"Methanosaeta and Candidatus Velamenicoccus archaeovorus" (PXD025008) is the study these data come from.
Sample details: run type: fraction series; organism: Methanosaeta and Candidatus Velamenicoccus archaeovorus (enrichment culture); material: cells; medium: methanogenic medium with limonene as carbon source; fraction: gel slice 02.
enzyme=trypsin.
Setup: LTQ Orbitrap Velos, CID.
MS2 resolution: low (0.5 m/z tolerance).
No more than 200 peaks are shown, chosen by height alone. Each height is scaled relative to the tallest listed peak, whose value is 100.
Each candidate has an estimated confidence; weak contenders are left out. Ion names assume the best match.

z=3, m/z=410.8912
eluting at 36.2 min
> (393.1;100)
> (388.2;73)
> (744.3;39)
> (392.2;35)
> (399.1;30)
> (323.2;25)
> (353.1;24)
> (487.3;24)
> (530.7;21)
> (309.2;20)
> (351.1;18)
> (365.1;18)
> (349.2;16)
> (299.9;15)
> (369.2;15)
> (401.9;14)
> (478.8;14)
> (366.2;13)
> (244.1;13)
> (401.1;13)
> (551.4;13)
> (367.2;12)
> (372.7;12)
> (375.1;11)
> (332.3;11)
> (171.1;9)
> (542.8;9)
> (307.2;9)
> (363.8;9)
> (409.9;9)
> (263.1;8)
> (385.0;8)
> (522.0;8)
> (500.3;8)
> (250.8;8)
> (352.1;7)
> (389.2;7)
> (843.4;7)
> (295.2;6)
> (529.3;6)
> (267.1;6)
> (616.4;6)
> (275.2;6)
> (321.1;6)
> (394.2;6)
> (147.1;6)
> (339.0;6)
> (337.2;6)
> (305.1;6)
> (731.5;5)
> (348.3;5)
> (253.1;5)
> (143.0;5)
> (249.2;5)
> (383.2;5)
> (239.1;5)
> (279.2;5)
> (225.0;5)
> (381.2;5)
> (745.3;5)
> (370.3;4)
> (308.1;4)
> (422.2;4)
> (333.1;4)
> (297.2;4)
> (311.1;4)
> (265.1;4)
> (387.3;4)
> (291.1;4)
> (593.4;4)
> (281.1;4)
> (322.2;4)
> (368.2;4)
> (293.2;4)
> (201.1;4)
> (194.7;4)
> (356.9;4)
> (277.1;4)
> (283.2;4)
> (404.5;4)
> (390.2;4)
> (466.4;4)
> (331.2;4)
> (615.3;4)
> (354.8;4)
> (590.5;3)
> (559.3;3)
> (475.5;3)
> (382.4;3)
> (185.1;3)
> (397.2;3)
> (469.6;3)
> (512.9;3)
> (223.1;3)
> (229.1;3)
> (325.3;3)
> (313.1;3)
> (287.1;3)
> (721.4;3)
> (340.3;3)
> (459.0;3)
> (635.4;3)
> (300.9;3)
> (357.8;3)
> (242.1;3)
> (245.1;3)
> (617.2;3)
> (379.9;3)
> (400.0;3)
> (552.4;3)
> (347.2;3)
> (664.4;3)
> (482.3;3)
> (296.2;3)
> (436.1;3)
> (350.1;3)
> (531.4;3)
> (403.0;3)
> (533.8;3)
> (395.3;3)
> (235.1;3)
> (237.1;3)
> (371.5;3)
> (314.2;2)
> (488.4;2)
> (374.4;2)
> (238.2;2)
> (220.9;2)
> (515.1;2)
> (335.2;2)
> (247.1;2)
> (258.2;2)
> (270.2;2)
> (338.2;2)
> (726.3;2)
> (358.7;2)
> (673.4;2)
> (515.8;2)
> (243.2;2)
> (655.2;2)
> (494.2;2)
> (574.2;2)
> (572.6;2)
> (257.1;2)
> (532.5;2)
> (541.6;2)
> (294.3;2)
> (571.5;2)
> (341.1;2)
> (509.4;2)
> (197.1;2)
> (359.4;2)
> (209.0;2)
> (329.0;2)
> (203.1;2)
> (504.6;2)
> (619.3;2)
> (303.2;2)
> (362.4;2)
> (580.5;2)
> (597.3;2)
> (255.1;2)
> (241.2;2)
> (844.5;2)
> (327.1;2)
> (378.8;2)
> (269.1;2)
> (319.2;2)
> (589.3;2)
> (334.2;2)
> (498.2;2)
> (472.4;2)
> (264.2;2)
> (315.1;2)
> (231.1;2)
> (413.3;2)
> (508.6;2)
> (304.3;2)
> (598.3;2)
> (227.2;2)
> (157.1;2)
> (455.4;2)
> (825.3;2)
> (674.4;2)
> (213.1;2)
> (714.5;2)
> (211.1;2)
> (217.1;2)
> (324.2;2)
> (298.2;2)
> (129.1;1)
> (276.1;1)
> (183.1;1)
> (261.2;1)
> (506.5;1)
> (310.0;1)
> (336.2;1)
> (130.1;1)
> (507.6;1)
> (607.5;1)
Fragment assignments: 147.1 (y1), 275.2 (y2), 388.2 (y3), 487.3 (y4), 244.1 (y4(2+)), 616.4 (y5), 309.2 (y5(2+)), 731.5 (y6), 530.7 (y9(2+)), 171.1 (b2), 500.3 (b5), 615.3 (b6), 744.3 (b7), 372.7 (b7(2+)), 843.4 (b8), 478.8 (b9(2+)), 542.8 (b10(2+)), 363.8 (b7-H2O(2+)), 389.2 (y3 isotope), 488.4 (y4 isotope), 617.2 (y5 isotope), 745.3 (b7 isotope), 844.5 (b8 isotope)
Peptide matches: {"AVEISDEVIQK": 0.99}
Mods: none
Molecular formula: C53H91N13O20
Monoisotopic mass: 1229.6503 Da
Measured neutral mass: 1229.652 Da
Order not fixed by the main ion series: A1-V2, E3-S5